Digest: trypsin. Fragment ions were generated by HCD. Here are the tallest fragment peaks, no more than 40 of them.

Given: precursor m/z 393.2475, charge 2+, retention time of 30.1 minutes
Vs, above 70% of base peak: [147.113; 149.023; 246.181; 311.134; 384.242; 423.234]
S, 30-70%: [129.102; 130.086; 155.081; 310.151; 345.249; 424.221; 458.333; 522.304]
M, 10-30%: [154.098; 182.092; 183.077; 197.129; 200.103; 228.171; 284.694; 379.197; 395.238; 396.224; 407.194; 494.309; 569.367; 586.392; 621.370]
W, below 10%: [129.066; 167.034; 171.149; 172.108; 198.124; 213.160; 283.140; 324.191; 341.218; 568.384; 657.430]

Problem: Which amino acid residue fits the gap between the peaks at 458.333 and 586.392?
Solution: The residue mass of glutamine (Q) is 128.059, which matches the gap of 128.059.

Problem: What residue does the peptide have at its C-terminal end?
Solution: K = lysine.

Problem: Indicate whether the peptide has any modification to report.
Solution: None.

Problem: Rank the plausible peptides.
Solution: QAQIVVK (confidence 0.99)

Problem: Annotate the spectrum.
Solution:
m/z 147.113: y1+
m/z 246.181: y2+
m/z 345.249: y3+
m/z 458.333: y4+
m/z 586.392: y5+
m/z 657.430: y6+
m/z 200.103: b2+
m/z 129.102: y1-H2O+
m/z 130.086: y1-NH3+
m/z 228.171: y2-H2O+
m/z 569.367: y5-NH3+
m/z 182.092: b2-H2O+
m/z 183.077: b2-NH3+
m/z 310.151: b3-H2O+
m/z 311.134: b3-NH3+
m/z 423.234: b4-H2O+
m/z 424.221: b4-NH3+
m/z 522.304: b5-H2O+
m/z 621.370: b6-H2O+
m/z 172.108: a2+
m/z 384.242: precursor-H2O++
m/z 213.160: internal IV
m/z 341.218: internal QIV